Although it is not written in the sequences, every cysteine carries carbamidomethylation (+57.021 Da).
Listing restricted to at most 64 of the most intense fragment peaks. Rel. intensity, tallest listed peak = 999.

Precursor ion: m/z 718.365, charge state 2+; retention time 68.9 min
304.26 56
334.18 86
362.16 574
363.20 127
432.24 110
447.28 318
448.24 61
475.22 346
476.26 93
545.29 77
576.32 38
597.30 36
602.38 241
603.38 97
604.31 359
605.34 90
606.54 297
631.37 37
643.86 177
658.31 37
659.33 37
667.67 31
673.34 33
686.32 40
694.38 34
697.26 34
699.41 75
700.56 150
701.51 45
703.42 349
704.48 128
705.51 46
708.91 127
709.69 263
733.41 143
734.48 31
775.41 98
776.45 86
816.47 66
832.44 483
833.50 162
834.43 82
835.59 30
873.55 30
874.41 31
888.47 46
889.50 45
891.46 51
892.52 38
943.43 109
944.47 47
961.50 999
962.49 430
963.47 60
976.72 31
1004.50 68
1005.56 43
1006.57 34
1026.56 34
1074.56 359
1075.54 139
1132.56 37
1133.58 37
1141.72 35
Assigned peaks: 304.26 = y2+; 334.18 = a3+; 362.16 = b3+; 363.20 = b3+ 13C; 432.24 = y3+; 447.28 = a4+; 475.22 = b4+; 476.26 = b4+ 13C; 545.29 = y4+; 576.32 = a5+; 602.38 = y5+; 603.38 = y5+ 13C; 604.31 = b5+; 605.34 = b5+ 13C; 606.54 = y10++; 686.32 = y6-NH3+; 703.42 = y6+; 704.48 = y6+ 13C; 709.69 = precursor-H2O++; 733.41 = b6+; 734.48 = b6+ 13C; 816.47 = b7-H2O+; 832.44 = y7+; 833.50 = y7+ 13C; 834.43 = b7+; 835.59 = b7+ 13C; 873.55 = b8-H2O+; 874.41 = b8-NH3+; 891.46 = b8+; 943.43 = y8-H2O+; 961.50 = y8+; 962.49 = y8+ 13C; 1004.50 = b9+; 1005.56 = b9+ 13C; 1074.56 = y9+; 1075.54 = y9+ 13C; 1132.56 = b10+
Peptide matches:
- [Gln->pyro-Glu]-QLHIEETGLQER | 99%
Calculated mass: 1434.7103 Da | Matched intensity: 82% | Neutral mass: 1434.715 Da | Stretches of unproven order: Q1-L2, E11-R12

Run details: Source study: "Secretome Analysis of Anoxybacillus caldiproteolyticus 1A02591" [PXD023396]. Sample species: Thermaerobacillus caldiproteolyticus. Culture supernatant after 12 h at 55°C in casein medium; proteins precipitated with TCA/acetone, denatured in guanidine-HCl, reduced, alkylated, trypsin digested, ZipTip C18 desalted; LC-MS/MS on LTQ Orbitrap Elite. Conditions of this sample: strain: 1A02591; material: culture supernatant (secretome); medium: casein medium (0.3% casein, 0.2% yeast extract, artificial seawater, pH 7.5); time: 12 h growth at 55°C; extract: TCA/acetone precipitated proteins, trypsin digest; genome: JAEILW000000000. Proteins were cut into peptides with trypsin. Instrument used: LTQ Orbitrap Elite. Fragmentation used: CID. Expect fragment mass errors of up to 0.5 m/z.